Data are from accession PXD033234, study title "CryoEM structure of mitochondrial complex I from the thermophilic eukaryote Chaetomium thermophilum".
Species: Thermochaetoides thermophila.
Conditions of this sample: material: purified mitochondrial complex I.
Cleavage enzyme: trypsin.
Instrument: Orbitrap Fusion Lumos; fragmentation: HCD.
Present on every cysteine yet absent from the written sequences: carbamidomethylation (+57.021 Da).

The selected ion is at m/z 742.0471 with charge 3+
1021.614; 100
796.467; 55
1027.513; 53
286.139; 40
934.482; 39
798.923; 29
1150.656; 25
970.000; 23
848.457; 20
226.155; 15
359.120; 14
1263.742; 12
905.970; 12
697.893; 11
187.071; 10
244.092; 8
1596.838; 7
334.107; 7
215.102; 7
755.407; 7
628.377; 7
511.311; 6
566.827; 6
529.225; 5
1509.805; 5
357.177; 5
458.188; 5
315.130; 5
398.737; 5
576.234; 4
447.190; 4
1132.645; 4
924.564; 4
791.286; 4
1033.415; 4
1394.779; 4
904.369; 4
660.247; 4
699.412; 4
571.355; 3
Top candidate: AVDAGDVSDMLEPKPAGPSVLR 0.99
From protein: Uncharacterized protein (CTHT_0060120, G0SEY3) | Position in protein: 171-192 | Residues whose order the peaks leave open: A1-V2, P18-R22
Assigned peaks: 187.071: internal DA, 215.102: internal VD, 226.155: internal PK, 244.092: internal DAG, 286.139: b3, 334.107: internal SDM, 357.177: b4, 359.120: internal DAGD, 398.737: y8²⁺, 447.190: internal SDML, 511.311: y10²⁺, 529.225: b6, 566.827: y11-H2O²⁺, 571.355: y5, 628.377: y6, 697.893: y13²⁺, 699.412: y7, 755.407: y14²⁺, 796.467: y8, 798.923: y15²⁺, 848.457: y16²⁺, 905.970: y17²⁺, 924.564: y9, 934.482: y18²⁺, 970.000: y19²⁺, 1021.614: y10, 1027.513: y20²⁺, 1132.645: y11-H2O, 1150.656: y11, 1263.742: y12, 1394.779: y13, 1509.805: y14, 1596.838: y15